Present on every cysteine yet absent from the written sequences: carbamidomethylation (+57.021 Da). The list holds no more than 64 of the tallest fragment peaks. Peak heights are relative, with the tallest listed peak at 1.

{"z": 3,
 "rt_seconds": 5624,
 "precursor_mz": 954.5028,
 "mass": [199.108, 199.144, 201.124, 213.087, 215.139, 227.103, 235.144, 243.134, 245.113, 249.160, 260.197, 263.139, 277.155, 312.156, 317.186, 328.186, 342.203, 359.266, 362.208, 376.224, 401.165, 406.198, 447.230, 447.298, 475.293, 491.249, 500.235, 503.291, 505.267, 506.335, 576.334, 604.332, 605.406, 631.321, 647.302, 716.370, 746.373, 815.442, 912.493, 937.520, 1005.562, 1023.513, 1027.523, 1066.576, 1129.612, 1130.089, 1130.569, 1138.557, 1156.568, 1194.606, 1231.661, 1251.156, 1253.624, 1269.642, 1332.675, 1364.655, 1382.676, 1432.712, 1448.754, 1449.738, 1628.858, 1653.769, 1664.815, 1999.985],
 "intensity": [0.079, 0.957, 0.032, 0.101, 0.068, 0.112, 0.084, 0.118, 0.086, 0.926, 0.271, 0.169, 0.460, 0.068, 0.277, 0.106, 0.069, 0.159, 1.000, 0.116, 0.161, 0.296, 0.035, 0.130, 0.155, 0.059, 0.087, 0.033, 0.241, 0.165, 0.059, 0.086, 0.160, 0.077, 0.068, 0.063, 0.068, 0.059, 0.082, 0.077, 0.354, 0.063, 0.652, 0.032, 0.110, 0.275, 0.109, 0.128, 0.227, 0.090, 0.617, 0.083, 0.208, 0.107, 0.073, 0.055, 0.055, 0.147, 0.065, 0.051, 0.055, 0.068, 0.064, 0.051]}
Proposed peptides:
1) VVYIEPDVYRPAIDPEPSTDVFVLK (high, 90%)
Modifications: none
Molecular formula: C134H205N29O40
Monoisotopic mass: 2860.4899 Da
Explained intensity: 46%
Bond coverage: 10 of 24
Neutral mass: 2860.487 Da
Residues the ladder does not order: P6-D14, P15-E16, P17-D20, L24-K25
What each peak is: b2 (199.144), y2 (260.197), internal PDV (312.156), y3 (359.266), b3 (362.208), internal VYI (376.224), internal PSTD (401.165), internal YIE (406.198), a4 (447.298), b4 (475.293), internal PSTDV (500.235), internal VYIE (505.267), y4 (506.335), b5 (604.332), y5 (605.406), internal PDVYR (631.321), internal PSTDVF (647.302), y9 (1005.562), y11 (1231.661)

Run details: The analysed material came from Microbacterium sp. Conditions of this sample: strain: HG3. The proteins were cleaved with trypsin. Data were collected on Q Exactive HF.